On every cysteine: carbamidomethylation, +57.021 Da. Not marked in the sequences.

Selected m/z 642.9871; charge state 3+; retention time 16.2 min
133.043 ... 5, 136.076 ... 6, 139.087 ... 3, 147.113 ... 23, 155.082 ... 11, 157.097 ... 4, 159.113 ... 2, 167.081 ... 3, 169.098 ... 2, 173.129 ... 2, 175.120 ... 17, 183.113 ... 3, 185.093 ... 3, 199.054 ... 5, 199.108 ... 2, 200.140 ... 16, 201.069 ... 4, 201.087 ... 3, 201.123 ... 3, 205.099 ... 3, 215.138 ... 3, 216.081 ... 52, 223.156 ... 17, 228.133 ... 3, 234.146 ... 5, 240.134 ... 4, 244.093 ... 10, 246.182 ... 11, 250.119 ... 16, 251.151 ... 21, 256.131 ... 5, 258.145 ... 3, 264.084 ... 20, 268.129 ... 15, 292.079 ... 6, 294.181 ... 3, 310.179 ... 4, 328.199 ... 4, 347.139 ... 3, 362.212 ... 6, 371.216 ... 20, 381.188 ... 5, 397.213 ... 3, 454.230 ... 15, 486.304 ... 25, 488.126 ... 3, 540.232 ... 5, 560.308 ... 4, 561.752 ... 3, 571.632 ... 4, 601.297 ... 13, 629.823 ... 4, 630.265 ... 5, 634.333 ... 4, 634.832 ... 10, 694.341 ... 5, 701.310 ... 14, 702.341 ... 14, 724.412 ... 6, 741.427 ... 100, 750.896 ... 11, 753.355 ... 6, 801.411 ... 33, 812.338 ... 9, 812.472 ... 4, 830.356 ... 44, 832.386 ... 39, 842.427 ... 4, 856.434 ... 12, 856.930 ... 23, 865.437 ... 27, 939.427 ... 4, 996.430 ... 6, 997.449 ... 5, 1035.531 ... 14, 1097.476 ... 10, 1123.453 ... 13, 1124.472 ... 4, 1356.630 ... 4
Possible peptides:
  KENEEAEPSTAPGTPTLR, 99%
Mods: none; Formula: C80H131N23O32; Mass error: +3.3 ppm; Bonds covered: 8 of 17; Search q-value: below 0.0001; Source protein: ATP-binding cassette sub-family C member 4 (Abcc4, E9Q236); Residues: 633-650; Taxon: Mus musculus
Fragment ions: 175.120 -> y1, 240.134 -> b2-H2O, 256.131 -> int PGT, 258.145 -> b2, 294.181 -> y5(2+), 362.212 -> y7-H2O(2+), 371.216 -> y7(2+), 454.230 -> int PSTAP, 486.304 -> y4, 701.310 -> b6, 741.427 -> y7, 812.338 -> b7-H2O, 812.472 -> y8, 830.356 -> b7, 996.430 -> b9-H2O, 1097.476 -> b10-H2O

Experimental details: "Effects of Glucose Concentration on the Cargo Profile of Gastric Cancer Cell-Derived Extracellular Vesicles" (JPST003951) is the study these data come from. The sample was prepared from Mus musculus. The study asks how glucose availability shapes the cargo of extracellular vesicles released by gastric cancer cells. GAN-KP mouse gastric cancer cells were cultured in normal glucose, high glucose or long-term high glucose (a model of chronic diabetes), and EVs from the conditioned media were profiled by proteomics and transcriptomics. Recorded for this sample: strain: GAN-KP gastric cancer cells; material: extracellular vesicles from conditioned medium. Proteolytic enzyme: trypsin. Which instrument? Q Exactive.